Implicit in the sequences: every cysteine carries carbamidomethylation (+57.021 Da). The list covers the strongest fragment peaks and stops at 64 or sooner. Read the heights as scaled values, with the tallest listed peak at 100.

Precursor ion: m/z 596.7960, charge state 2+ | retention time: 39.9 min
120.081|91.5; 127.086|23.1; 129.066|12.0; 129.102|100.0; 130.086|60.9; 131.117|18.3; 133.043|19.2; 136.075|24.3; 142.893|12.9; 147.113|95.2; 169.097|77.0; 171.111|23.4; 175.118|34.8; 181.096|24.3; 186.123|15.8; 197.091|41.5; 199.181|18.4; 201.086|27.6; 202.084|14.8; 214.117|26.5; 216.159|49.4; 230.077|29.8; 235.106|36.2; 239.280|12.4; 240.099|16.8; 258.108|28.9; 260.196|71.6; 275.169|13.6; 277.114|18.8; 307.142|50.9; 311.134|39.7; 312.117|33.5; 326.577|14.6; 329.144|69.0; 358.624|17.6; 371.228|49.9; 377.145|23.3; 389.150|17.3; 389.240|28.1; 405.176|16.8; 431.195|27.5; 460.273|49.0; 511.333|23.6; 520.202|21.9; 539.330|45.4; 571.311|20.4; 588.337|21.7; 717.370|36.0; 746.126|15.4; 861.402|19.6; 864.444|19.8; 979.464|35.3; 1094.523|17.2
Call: VNDFEQAELK (0.99)
Molecular formula: C52H81N13O19; Theoretical neutral mass: 1191.5772 Da; Share of listed intensity explained: 61%; Bond coverage: 8 of 9; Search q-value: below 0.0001; Source protein: Nicotinamide riboside transporter PnuC (pnuC, B4ESS8); Location: 94-103; Organism: Proteus mirabilis
Fragment assignments: 120.081 -> imm F, 129.102 -> y1-18, 130.086 -> y1-17, 147.113 -> y1, 186.123 -> a2, 197.091 -> b2-17, 201.086 -> internal AE, 214.117 -> b2, 230.077 -> internal ND, 240.099 -> internal EQ-18, 258.108 -> internal EQ, 260.196 -> y2, 311.134 -> b3-18, 312.117 -> b3-17, 329.144 -> b3, 371.228 -> y3-18, 377.145 -> internal NDF, 389.240 -> y3, 405.176 -> internal FEQ, 460.273 -> y4, 520.202 -> internal DFEQ, 571.311 -> y5-17, 588.337 -> y5, 717.370 -> y6, 864.444 -> y7, 979.464 -> y8

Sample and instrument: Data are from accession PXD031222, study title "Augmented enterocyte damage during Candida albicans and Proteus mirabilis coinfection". The study's record names Candida albicans and Proteus mirabilis HI4320. Sample details: strain: HI4320; medium: KBM cell culture medium; treatment: none (unconditioned medium); time: 5 h. Digested with trypsin. These spectra were measured on Q Exactive HF.